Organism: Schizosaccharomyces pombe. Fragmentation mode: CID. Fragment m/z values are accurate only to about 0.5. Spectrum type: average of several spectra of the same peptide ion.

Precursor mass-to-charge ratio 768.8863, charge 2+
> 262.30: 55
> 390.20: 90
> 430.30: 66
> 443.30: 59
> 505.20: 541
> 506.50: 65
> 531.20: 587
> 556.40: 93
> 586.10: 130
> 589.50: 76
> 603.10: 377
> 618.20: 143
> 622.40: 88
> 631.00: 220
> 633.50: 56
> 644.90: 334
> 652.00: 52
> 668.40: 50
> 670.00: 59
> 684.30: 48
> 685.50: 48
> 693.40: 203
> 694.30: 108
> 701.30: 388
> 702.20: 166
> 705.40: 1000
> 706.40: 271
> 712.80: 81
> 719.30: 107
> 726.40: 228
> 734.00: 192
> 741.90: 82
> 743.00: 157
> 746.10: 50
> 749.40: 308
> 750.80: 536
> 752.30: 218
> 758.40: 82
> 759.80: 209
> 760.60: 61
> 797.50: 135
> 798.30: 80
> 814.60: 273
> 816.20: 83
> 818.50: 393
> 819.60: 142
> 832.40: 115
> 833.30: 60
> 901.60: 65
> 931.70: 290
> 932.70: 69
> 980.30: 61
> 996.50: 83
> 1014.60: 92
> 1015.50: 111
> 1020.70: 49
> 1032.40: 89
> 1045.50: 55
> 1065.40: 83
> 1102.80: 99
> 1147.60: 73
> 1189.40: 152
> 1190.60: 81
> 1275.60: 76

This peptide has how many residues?
Its length is 14 residues.

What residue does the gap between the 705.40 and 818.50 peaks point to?
The gap amounts to 113.10; the matching residue is leucine or isoleucine (L/I) at residue mass 113.08.

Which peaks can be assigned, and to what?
{"y2": 262.30, "y3": 390.20, "y4": 505.20, "y5": 618.20, "y12++": 631.00, "b7-H2O": 701.30, "b7-H2O iso1": 702.20, "y6": 705.40, "y6 iso1": 706.40, "b7": 719.30, "parent-H2O++": 759.80, "y7": 818.50, "y7 iso1": 819.60, "b8": 832.40, "b8 iso1": 833.30, "b9-H2O": 901.60, "y8": 931.70, "y8 iso1": 932.70, "b10-H2O": 1014.60, "b10-NH3": 1015.50, "b10": 1032.40, "y9": 1045.50, "y10": 1102.80, "b11": 1147.60, "y11": 1189.40, "y11 iso1": 1190.60, "b12": 1275.60}

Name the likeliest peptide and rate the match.
- EFASGNLLSLDQSR: firm

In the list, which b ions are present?
b7, b8, b10, b11 and b12.

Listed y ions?
y2, y3, y4, y5, y6, y7, y8, y9, y10, y11 and y12.

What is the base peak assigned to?
The ion y6 gives the peak at m/z 705.40; it corresponds to the last 6 residues (SLDQSR), charge 1+.

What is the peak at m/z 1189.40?
The ion at m/z 1189.40 is y11, corresponding to the last 11 residues (SGNLLSLDQSR), charge 1+.